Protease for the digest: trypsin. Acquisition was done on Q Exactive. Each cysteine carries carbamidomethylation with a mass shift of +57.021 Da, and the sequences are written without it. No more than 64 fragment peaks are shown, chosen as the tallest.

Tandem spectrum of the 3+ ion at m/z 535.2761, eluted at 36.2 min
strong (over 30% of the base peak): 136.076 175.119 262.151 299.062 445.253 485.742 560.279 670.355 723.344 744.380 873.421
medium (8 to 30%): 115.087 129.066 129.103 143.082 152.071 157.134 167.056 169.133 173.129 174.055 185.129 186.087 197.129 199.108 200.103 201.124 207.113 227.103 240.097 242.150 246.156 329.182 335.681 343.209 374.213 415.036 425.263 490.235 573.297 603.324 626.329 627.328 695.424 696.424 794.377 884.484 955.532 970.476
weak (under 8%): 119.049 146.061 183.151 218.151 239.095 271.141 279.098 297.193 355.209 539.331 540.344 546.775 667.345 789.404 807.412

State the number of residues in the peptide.
A total of 15 residues.

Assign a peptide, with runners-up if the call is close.
AAQQLLGDHPPVDSR
Certainty: firm

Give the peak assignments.
115.087 a2
143.082 b2
175.119 y1
262.151 y2
271.141 b3
335.681 y6²⁺
490.235 y9²⁺
546.775 y10²⁺
573.297 y5
603.324 y11²⁺
667.345 y12²⁺
670.355 y6
789.404 y7-H2O
807.412 y7
Probable co-eluting peptide: VPEGFDLHR (2+, m/z 535.27): b2 197.129, y3 425.263, y6 744.380, y7 873.421, y8 970.476